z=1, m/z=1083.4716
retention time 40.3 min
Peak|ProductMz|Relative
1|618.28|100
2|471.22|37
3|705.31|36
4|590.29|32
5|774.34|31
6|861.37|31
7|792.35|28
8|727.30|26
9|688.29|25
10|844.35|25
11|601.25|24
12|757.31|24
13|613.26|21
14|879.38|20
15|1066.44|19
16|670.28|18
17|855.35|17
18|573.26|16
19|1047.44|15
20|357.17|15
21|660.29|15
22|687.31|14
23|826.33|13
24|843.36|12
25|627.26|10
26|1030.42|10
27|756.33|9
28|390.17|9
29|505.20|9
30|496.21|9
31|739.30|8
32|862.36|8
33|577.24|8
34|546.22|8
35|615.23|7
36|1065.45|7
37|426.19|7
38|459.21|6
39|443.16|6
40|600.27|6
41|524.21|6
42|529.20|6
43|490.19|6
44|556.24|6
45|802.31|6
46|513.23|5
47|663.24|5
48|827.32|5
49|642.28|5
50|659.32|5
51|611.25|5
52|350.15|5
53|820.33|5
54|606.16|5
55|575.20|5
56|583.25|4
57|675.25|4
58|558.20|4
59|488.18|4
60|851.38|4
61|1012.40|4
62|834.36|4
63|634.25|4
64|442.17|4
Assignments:
- 613.26: y5
- 727.30: y6 +N
- 855.35: y7 +Q
- 357.17: b3 +DLQ
- 471.22: b4 +N
- 618.28: b5 +F
- 705.31: b6 +S
- 792.35: b7 +S
- 879.38: b8 +S
- 600.27: b5-H2O
- 601.25: b5-NH3
- 687.31: b6-H2O
- 688.29: b6-NH3
- 774.34: b7-H2O
- 861.37: b8-H2O
- 862.36: b8-NH3
- 590.29: a5
- 851.38: a8
- 1065.45: parent-H2O
- 1066.44: parent-NH3
- 390.17: int QNF
Candidate: DLQNFSSSW
Reliability: moderate
Not ruled out: DIQNFSSSW - very low
Leucine and isoleucine cannot be told apart here.
Observed mass: 1082.464 Da

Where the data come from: Biological source: Homo sapiens. Recorded for this sample: material: pleural effusion cells; clinical group: epithelioid malignant pleural mesothelioma; extract: HLA class I peptides (W6/32 immunoprecipitation). Data were acquired on peptides that had not been treated with a protease. These spectra were measured on Bruker Daltonics timsTOF series.